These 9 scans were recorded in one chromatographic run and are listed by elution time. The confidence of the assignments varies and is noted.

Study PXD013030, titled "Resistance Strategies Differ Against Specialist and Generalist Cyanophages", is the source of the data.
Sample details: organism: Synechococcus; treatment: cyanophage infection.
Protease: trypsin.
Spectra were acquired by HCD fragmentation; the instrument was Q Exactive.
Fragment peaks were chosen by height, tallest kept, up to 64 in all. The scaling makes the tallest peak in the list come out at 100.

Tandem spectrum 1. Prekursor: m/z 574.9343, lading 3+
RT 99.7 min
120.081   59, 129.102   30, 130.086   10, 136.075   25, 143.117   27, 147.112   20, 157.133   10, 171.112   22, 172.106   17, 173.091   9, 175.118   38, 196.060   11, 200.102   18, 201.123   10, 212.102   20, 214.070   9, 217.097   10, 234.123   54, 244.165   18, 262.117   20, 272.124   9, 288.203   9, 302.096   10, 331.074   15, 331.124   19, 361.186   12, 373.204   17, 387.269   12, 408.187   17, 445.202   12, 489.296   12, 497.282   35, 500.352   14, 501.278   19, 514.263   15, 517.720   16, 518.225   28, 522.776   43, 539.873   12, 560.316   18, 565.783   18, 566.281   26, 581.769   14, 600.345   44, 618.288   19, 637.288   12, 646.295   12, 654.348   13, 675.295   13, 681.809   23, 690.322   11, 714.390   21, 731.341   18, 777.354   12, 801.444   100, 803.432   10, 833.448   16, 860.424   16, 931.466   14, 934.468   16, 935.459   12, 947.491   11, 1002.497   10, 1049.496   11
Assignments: 120.081 [imm. F], 129.102 [y1-H2O], 130.086 [y1-NH3], 147.112 [y1], 200.102 [internal AAG], 234.123 [a2], 262.117 [b2], 361.186 [b3], 581.769 [y10++], 618.288 [y5], 637.288 [y11-H2O++], 646.295 [y11++], 681.809 [y12++], 731.341 [y13++], 860.424 [y7], 931.466 [y8], 1002.497 [y9]
Possible identities: {"NFVAEC(+57.02)AAGK(+57.02)PEMNK": "fair, 70%", "something unlisted": "speculative, 30%"}

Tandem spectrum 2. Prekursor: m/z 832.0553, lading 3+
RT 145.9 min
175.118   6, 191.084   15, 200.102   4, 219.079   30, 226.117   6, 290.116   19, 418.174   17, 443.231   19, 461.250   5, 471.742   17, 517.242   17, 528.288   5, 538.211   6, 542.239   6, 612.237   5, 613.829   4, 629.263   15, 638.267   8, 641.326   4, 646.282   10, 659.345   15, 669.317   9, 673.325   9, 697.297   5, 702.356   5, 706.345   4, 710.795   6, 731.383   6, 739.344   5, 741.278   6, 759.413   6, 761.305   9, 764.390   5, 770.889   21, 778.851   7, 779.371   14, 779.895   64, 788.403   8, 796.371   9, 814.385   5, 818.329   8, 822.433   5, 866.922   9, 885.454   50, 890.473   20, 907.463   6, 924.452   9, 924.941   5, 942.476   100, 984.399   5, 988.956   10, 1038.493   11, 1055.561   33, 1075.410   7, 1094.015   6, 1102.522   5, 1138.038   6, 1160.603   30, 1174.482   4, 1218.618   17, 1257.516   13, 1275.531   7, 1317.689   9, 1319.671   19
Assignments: 191.084 [a2], 200.102 [internal AQ], 219.079 [b2], 226.117 [b3-CH4SO], 290.116 [b3], 418.174 [b4], 443.231 [y9++], 471.742 [y10++], 517.242 [b5], 528.288 [y11++], 629.263 [b6-NH3], 646.282 [b6], 731.383 [y7], 761.305 [b7], 788.403 [y8], 818.329 [b8], 866.922 [y17++], 885.454 [y9], 942.476 [y10], 988.956 [y19++], 1038.493 [y20++], 1055.561 [y11], 1075.410 [b10], 1094.015 [y21-NH3++], 1102.522 [y21++], 1138.038 [y22++], 1174.482 [b11], 1218.618 [y12], 1257.516 [b12-H2O], 1275.531 [b12], 1319.671 [y13]
Possible identities: {"M(+15.99)AAQVEDGPC(+57.02)VTYIGPGGSGHFVK selected as M+1": "firm, 99%"}
Molecular formula: C108H165N29O35S2; Calculated mass: 2492.1464 Da; Order not fixed by the main ion series: M1-A2, P9-C10, G18-K24

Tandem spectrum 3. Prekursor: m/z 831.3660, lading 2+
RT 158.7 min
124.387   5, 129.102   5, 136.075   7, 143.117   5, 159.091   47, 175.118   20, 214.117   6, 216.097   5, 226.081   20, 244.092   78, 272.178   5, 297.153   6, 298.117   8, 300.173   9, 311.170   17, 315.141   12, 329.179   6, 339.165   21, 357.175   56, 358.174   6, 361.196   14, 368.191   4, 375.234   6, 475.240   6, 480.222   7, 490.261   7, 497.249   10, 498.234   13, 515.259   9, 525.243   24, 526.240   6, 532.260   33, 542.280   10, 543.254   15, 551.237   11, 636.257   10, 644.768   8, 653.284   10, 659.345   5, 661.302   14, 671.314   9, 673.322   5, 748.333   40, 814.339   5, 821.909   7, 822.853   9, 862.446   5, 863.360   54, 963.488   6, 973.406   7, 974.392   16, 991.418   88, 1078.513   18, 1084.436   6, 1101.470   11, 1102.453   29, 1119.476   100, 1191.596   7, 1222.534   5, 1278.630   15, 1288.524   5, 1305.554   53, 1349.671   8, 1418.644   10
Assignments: none
Possible identities: not identified

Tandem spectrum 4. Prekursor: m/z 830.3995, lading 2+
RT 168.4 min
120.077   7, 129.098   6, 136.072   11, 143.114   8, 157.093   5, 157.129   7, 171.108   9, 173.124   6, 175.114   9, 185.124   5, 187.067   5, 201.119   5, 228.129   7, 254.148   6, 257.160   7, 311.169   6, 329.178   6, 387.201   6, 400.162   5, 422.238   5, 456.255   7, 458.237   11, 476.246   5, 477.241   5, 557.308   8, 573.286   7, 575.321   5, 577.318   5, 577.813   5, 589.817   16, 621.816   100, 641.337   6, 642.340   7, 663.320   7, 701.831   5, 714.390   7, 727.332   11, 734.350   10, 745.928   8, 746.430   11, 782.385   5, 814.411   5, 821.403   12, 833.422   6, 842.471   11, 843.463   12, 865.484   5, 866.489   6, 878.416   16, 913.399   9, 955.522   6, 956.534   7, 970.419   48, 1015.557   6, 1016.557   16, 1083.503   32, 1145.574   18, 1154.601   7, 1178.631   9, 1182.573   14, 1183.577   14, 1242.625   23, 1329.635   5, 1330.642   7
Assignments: 400.162 [b4-H2O], 422.238 [internal PPGLG], 573.286 [y11++], 589.817 [y12-CH4SO++], 621.816 [y12++], 701.831 [y13++], 782.385 [b8], 878.416 [y8], 1145.574 [y11], 1178.631 [y12-CH4SO], 1242.625 [y12]
Possible identities: {"GLSC(+57.02)PPGLGPFTM(+15.99)GPR": "speculative, 35%", "something unlisted": "fair, 65%"}

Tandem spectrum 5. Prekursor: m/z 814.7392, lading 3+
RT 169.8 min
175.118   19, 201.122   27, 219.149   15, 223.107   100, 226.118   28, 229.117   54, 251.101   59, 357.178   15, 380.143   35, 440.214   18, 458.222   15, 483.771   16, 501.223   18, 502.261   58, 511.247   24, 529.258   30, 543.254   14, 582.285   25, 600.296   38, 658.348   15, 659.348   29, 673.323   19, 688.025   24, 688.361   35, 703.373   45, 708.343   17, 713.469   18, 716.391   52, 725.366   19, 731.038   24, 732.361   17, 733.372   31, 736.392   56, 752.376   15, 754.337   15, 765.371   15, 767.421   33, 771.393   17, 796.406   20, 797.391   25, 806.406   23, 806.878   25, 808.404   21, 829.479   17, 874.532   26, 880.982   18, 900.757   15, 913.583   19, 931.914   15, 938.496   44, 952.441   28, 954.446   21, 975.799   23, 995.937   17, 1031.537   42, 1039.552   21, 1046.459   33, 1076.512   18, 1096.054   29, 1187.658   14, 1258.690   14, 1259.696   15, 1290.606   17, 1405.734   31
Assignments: 223.107 [a2], 251.101 [b2], 380.143 [b3], 440.214 [internal PQVD], 483.771 [y9++], 502.261 [y5], 688.025 [y18+++], 688.361 [y18+++ 13C], 703.373 [y13++], 716.391 [y7], 731.038 [y19+++], 767.421 [y14++], 806.878 [b13++], 808.404 [parent-H2O+++], 829.479 [y8], 880.982 [y16++], 938.496 [y17++], 1031.537 [y18++], 1096.054 [y19++], 1405.734 [y13]
Possible identities: {"SYEWDNIKPQVDHITLPSGNK selected as M+1": "firm, 99%"}
Molecular formula: C109H165N29O35; Calculated mass: 2440.2023 Da; Order not fixed by the main ion series: S1-Y2, N6-I7, P9-D12, T15-L16, P17-K21

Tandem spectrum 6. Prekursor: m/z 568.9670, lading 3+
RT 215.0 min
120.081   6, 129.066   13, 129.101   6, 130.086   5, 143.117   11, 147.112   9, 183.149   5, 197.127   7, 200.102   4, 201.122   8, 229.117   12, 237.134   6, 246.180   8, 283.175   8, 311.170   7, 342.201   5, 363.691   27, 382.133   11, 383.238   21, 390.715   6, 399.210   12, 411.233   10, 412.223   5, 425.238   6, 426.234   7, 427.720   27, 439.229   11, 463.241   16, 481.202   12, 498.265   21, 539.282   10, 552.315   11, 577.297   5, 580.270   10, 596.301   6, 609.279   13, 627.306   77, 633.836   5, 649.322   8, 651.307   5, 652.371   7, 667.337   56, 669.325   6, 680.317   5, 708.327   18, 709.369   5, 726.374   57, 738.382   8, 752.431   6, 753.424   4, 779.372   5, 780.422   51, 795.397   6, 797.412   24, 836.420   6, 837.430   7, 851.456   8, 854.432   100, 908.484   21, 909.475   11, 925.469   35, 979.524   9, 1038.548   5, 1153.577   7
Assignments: 129.066 [b2], 129.101 [y1-H2O], 130.086 [y1-NH3], 147.112 [y1], 197.127 [internal T(-18.01)L], 200.102 [internal AGA], 201.122 [internal LD-CO], 229.117 [internal LD], 237.134 [internal HV], 246.180 [y2], 311.170 [internal NT(-18.01)L], 342.201 [internal LLD], 363.691 [y6++], 382.133 [internal EDH], 383.238 [y3], 399.210 [y7++], 411.233 [a5], 425.238 [internal T(-18.01)LLD], 427.720 [y8++], 439.229 [b5], 463.241 [y9++], 481.202 [internal VEDH], 498.265 [y4], 552.315 [b6], 577.297 [y11++], 627.306 [y5], 633.836 [y12++], 649.322 [b7-H2O], 667.337 [b7], 726.374 [y6], 752.431 [a8], 780.422 [b8], 797.412 [y7], 836.420 [y8-H2O], 851.456 [b9], 854.432 [y8], 908.484 [b10], 925.469 [y9], 979.524 [b11], 1038.548 [y10], 1153.577 [y11]
Possible identities: {"AGNT(-18.01)LLDIAGAVEDHVK": "good, 85%", "something unlisted": "speculative, 15%"}
Molecular formula: C74H121N21O25; Calculated mass: 1703.8842 Da; Order not fixed by the main ion series: A1-G2, N3-L5

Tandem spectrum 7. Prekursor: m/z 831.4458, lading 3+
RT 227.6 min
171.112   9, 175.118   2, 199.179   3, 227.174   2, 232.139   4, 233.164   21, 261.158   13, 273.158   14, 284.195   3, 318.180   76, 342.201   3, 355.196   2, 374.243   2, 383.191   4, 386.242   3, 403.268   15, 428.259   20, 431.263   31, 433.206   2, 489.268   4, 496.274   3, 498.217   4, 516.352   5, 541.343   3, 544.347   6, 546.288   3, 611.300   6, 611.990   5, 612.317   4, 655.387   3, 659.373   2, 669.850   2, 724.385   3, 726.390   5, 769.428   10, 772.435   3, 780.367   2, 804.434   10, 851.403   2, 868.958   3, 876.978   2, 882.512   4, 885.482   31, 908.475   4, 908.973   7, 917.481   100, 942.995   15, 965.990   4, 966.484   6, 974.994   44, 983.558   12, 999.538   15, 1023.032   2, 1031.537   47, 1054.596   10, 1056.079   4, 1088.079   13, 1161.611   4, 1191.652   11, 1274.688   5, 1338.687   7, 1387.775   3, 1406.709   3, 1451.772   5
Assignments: none
Possible identities: none found

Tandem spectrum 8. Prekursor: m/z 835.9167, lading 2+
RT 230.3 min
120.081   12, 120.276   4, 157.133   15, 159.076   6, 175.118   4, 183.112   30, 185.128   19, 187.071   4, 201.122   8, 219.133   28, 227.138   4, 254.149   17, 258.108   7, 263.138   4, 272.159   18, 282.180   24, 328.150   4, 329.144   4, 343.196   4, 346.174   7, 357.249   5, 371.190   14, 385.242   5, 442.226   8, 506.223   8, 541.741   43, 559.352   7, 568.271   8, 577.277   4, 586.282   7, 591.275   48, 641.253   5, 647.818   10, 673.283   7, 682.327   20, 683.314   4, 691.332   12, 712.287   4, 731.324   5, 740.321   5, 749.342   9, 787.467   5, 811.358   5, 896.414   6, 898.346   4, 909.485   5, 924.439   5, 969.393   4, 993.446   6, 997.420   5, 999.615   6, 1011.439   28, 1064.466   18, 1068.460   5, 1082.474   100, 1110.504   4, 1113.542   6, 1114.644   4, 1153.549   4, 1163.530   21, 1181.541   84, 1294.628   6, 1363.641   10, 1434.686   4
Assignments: 120.081 [imm. F], 157.133 [a2], 159.076 [internal SA], 185.128 [b2], 187.071 [internal GE], 201.122 [y2-H2O], 219.133 [y2], 258.108 [internal AGE], 272.159 [y3-H2O], 329.144 [internal AGEA], 343.196 [a4], 371.190 [b4], 385.242 [internal ISAI], 442.226 [b5], 568.271 [b7-H2O], 586.282 [b7], 749.342 [b8], 896.414 [b9], 1011.439 [b10], 1064.466 [b11-H2O], 1082.474 [b11], 1153.549 [a12], 1163.530 [b12-H2O], 1181.541 [b12], 1294.628 [b13], 1363.641 [b14-H2O], 1434.686 [b15-H2O]
Possible identities: {"LAGEAGSYFDAVISAIS": "firm, 99%"}
Molecular formula: C75H115N17O26; Calculated mass: 1669.8199 Da; Peptide ends: one end was not made by the enzyme; Order not fixed by the main ion series: L1-A2, G3-E4, G6-S7, S14-A15, I16-S17

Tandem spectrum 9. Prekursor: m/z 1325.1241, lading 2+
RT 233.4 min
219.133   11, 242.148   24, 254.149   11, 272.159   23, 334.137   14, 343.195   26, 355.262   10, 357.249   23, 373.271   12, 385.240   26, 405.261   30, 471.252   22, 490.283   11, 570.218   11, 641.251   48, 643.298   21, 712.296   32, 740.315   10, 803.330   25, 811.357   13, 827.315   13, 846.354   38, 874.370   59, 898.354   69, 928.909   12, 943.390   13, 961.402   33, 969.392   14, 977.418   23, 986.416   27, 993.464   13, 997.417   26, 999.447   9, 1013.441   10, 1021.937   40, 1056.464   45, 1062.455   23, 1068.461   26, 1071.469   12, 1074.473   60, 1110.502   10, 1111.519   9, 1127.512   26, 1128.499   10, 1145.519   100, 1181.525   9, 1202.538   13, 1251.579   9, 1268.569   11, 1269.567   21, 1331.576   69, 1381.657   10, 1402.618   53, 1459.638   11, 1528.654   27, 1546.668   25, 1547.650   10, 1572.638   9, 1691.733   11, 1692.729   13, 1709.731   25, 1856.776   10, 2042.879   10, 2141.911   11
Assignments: 219.133 [y2], 242.148 [b3], 272.159 [y3-H2O], 343.195 [b4], 471.252 [b5], 490.283 [y5], 643.298 [b7], 803.330 [b8]
Possible identities: {"AAVTQGDC(+57.02)SSLAGEAGSYFDAVISAIS selected as M+2": "fair, 75%", "something unlisted": "speculative, 25%"}